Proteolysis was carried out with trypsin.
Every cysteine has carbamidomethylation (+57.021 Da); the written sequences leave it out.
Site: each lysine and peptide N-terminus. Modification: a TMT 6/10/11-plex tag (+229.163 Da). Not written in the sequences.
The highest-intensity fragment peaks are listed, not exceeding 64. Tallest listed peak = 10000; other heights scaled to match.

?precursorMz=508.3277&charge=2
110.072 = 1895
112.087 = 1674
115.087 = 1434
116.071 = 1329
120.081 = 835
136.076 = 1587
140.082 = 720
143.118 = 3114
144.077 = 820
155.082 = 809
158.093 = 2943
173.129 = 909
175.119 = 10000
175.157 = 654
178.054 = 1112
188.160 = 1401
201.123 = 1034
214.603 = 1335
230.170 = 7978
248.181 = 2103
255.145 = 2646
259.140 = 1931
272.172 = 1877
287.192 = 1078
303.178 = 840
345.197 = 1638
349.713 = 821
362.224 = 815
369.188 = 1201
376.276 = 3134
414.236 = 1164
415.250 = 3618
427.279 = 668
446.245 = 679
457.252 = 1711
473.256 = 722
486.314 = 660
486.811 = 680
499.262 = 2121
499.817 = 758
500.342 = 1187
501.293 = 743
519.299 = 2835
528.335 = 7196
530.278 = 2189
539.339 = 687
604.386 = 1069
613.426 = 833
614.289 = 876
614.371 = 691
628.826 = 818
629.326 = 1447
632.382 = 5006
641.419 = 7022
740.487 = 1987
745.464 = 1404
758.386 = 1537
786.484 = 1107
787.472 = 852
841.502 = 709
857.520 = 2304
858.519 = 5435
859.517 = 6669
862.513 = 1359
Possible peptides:
1. GQLLVTR - 98%
Molecular formula: C42[13C]4H83N12[15N]O12
Error: +1.9 ppm
Explained intensity: 38%
Backbone bonds with an ion: 6 of 6
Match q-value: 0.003
Neutral mass: 1014.641 Da
Ions assigned:
- 175.119: y1
- 287.192: b1
- 415.250: b2
- 528.335: b3
- 641.419: b4
- 740.487: b5
- 158.093: y1-NH3
- 259.140: y2-NH3
- 500.342: a3
- 613.426: a4
- 499.817: parent-NH3 2+
- 112.087: imm(R-NH3)
- 230.170: tag ion